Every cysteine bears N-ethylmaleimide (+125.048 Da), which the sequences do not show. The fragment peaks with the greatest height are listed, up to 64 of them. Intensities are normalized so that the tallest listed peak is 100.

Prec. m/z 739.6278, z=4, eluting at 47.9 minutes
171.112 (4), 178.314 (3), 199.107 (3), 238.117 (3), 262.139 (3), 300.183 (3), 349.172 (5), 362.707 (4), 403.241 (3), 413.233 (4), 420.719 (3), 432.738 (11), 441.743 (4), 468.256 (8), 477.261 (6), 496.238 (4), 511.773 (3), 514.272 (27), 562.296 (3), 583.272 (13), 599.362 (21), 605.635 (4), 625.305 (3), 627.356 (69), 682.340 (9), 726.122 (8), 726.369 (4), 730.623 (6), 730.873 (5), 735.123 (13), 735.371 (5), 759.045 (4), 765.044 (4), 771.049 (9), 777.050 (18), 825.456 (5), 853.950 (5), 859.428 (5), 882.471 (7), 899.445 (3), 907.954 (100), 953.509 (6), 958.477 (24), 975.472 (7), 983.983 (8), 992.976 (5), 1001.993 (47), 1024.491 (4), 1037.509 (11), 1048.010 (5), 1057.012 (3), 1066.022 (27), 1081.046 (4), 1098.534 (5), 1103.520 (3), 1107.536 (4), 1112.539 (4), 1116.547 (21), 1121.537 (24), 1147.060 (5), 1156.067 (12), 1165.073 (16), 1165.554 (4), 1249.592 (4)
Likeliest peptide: SRAAQLPTGASTPSRPQPQDNIVSFSDK [0.99]
Mods: none | Molecular formula: C125H203N39O44 | Mass error: -0.9 ppm | Share of listed intensity explained: 82% | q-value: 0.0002 | Protein: ATP-citrate synthase (FGENESH: predicted gene_11.31, A0A0K3CJ29) | Taxon: Rhodotorula toruloides | Measured neutral mass: 2954.482 Da | Order taken from the database: S1-Q5, S14-Q17, P18-Q19, D20-N21, D27-K28
Fragment ions: y2 262.139, y3 349.172, y4 496.238, y5 583.272, y6 682.340, y9 1024.491, y11 1249.592, y11^2+ 625.305, y15^2+ 859.428, y16^2+ 907.954, y16^3+ 605.635, y17^2+ 958.477, y18^2+ 1001.993, y19^2+ 1037.509, y20^2+ 1066.022, y21^2+ 1116.547, y22^2+ 1165.073, y22^3+ 777.050, b5 514.272, b6 627.356, b7^2+ 362.707, b8 825.456, b8^2+ 413.233, b9 882.471, b9^2+ 441.743, b10 953.509, b10^2+ 477.261, b17^2+ 853.950, b21^2+ 1081.046, y16-NH3^2+ 899.445, y20-H2O^2+ 1057.012, y21-H2O^2+ 1107.536, y22-H2O^2+ 1156.067, b9-H2O^2+ 432.738, b10-H2O^2+ 468.256, b11-H2O^2+ 511.773, b12-H2O^2+ 562.296, a6 599.362, p-H2O^4+ 735.123, p-NH3^4+ 735.371, int(PT-CO) 171.112, int(PT) 199.107

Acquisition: Species listed for the study: Yarrowia lipolytica and Rhodotorula toruloides. Sample conditions: strain: IFO0880; material: cells; method: label-free data-dependent acquisition, Orbitrap Fusion Lumos. Peptides were generated by digestion with trypsin. The fragmentation method was HCD.